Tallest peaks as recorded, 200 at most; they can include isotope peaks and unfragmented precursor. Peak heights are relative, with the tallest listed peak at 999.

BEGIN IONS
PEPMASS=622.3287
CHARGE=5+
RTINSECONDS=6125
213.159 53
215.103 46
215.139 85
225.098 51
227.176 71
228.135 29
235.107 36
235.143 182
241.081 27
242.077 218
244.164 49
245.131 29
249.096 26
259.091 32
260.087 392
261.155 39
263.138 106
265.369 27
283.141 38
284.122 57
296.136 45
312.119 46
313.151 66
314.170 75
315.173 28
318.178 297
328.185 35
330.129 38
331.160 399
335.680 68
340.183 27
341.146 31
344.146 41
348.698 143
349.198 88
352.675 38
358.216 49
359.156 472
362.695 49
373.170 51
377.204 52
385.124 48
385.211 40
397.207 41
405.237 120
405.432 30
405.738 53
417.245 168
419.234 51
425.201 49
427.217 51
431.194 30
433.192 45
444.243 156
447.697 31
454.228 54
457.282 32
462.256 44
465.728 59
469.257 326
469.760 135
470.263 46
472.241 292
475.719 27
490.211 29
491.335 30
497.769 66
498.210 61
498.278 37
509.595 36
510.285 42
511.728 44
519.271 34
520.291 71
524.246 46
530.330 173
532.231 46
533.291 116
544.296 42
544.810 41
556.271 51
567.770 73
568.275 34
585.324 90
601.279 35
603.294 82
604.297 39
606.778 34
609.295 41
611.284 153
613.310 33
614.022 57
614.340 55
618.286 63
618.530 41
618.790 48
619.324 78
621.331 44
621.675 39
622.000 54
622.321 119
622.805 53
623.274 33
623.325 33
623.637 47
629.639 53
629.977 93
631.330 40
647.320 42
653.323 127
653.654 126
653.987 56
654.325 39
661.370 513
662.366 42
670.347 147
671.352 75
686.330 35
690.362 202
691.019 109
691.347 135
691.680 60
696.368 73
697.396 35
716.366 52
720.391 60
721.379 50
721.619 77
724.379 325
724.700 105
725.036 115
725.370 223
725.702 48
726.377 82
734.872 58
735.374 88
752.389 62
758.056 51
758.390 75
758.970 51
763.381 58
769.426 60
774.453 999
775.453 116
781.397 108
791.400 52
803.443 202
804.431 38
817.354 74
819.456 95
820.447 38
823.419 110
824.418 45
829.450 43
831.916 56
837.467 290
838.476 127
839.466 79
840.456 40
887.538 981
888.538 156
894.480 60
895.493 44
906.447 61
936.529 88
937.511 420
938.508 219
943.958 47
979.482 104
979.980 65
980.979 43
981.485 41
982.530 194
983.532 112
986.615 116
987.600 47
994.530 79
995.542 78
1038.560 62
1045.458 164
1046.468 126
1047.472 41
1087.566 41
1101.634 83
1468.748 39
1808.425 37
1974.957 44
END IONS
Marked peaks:
- y4, 462.256
- y5 +A, 533.291
- y6 +H, 670.347
- y6^2, 335.680
- y7 +V, 769.426
- y7^2, 385.211
- y8 +A, 840.456
- y9 +P, 937.511
- y9^2, 469.257
- y10 +T, 1038.560
- y14, 1468.748
- y14^2, 734.872
- y15^2 +H(cam), 831.916
- y17^2 +SH, 943.958
- y17^3, 629.639
- y18^2 +A, 979.482
- y18^3, 653.323
- y19^3 +L, 691.019
- y20^3 +T, 724.700
- b2 +LL, 227.176
- b6, 724.379
- b6^2, 362.695
- b7 +L, 837.467
- b7^2, 419.234
- b8 +V, 936.529
- b14^2, 820.447
- y4-18, 444.243
- y7-17, 752.389
- y8-17, 823.419
- b7-18, 819.456
- b9-18^2, 510.285
- internal PAD, 284.122
- internal ASH, 296.136
- internal PADF, 431.194
- internal LSHC(cam), 498.210
- y9^2 M+1, 469.760
- y9^2 M+2, 470.263
- y17^3 M+1, 629.977
- y18^3 M+1, 653.654
- y18^3 M+2, 653.987
- y18^3 M+3, 654.325
- y6 M+1, 671.352
- y19^3 M+1, 691.347
- y19^3 M+2, 691.680
- y20^3 M+1, 725.036
- y20^3 M+2, 725.370
- y20^3 M+3, 725.702
- y14^2 M+1, 735.374
- y8-17 M+1, 824.418
- b7 M+1, 838.476
- y9 M+1, 938.508
- y18^2 M+1, 979.980
Peptide: LLSHC(cam)LLVTLASHH(cam)PADFTPAVHASLDK (60%); alternatively LLSHC(cam)LLVTLASH(cam)HPADFTPAVHASLDK (5%)
Positional isomers that this scan does not fully resolve.

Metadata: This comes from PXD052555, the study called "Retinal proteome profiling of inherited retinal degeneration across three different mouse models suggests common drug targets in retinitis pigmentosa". Species sampled: Mus musculus. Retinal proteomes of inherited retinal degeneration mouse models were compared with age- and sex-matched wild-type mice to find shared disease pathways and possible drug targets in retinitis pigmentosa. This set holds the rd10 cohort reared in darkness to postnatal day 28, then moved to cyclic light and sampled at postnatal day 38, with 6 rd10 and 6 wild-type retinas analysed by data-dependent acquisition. The sample: material: retina; genotype: Pde6b rd10 homozygous; health: retinitis pigmentosa model; time: postnatal day 38; setting: dark rearing to postnatal day 28, then cyclic light rearing for 9 days; sex: male. The protease here was trypsin. Note that the data were acquired on Q Exactive with HCD fragmentation.